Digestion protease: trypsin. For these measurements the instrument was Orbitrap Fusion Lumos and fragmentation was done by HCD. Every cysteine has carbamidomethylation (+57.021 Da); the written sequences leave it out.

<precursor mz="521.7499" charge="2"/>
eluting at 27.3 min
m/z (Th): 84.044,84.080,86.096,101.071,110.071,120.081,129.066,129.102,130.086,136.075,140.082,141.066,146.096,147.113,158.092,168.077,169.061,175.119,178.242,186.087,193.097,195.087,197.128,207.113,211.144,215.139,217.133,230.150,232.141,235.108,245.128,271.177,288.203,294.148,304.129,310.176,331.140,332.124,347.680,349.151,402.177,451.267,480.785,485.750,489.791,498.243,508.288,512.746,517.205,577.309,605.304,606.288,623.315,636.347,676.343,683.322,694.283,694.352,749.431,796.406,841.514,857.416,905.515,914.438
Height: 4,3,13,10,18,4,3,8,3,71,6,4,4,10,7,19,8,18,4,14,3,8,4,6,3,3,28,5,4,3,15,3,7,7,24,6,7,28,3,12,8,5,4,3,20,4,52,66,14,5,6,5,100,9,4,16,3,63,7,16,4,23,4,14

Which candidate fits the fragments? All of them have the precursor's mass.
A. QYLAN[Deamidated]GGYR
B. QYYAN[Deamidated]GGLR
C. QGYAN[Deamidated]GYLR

Option C. Counting the matched b and y ions gives 2 for A, 3 for B and 11 for C.

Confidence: near certain, 99%
Interpreted peaks:
mz,ion
623.315,y5
136.075,imm Y
512.746,prec-18^2
694.352,y6
508.288,y4
332.124,b3-17
857.416,y7
168.077,b2-18
175.119,y1
186.087,b2
914.438,y8
517.205,b5-18
86.096,imm L/I
349.151,b3
101.071,a1
402.177,b4-18
169.061,b2-17
288.203,y2
331.140,b3-18
158.092,a2
207.113,YA-28 internal
451.267,y3
606.288,y5-17
84.044,imm Q-17
235.108,YA internal
271.177,y2-17
347.680,y6^2